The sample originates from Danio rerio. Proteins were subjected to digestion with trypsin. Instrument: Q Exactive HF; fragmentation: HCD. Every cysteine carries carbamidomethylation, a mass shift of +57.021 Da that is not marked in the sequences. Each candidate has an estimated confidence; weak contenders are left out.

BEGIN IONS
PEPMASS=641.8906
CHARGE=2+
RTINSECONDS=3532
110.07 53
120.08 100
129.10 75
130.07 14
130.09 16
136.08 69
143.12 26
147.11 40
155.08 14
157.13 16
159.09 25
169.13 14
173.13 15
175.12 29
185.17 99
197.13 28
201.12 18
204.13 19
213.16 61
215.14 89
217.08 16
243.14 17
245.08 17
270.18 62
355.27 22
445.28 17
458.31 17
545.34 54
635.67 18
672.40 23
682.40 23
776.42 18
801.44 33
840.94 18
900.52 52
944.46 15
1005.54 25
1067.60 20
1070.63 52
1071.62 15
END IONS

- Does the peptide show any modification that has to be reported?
  No, none.

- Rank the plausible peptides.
  IVGIVEAGVGAIGK
Confidence in the match: 99%

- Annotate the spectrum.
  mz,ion
129.10,y1-H2O
130.09,y1-NH3
147.11,y1
185.17,a2
204.13,y2
213.16,b2
270.18,b3
445.28,y5
672.40,y8
801.44,y9
900.52,y10
1070.63,y12

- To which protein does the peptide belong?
  Uncharacterized protein isoform X1 (si:ch73-15n24.1, A0AB32TCK7), residues 173 to 186.

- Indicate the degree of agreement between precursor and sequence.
  The expected m/z is 641.8901, making the error +0.8 ppm.